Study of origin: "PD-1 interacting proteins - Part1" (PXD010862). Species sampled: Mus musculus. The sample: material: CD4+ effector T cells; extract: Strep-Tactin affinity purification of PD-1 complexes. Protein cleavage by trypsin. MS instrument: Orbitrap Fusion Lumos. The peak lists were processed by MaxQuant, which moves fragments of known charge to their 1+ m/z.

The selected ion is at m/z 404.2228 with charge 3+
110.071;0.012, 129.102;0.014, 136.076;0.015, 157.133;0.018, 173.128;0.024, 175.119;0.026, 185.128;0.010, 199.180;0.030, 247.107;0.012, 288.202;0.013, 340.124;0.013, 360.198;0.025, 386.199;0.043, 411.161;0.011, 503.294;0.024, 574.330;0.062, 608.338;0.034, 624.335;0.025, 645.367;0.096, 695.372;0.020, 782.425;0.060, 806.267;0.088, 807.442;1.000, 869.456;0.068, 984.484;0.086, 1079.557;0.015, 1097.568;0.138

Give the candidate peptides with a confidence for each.
ILDSHAATLNR [secure]

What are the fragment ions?
175.119 (y1+) | 503.294 (y4+) | 574.330 (y5+) | 645.367 (y6+) | 782.425 (y7+) | 869.456 (y8+) | 984.484 (y9+) | 1097.568 (y10+) | 1079.557 (y10-H2O+) | 199.180 (a2+) | 340.124 (int DSH) | 411.161 (int DSHA) | 110.071 (immonium H)

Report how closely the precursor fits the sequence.
Calculated m/z 404.2228 implies an error of 0.0 ppm.

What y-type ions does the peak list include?
y1, y4, y5, y6, y7, y8, y9 and y10.

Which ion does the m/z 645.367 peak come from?
The peak at m/z 645.367 is y6+: the last 6 residues (AATLNR), charge 1+.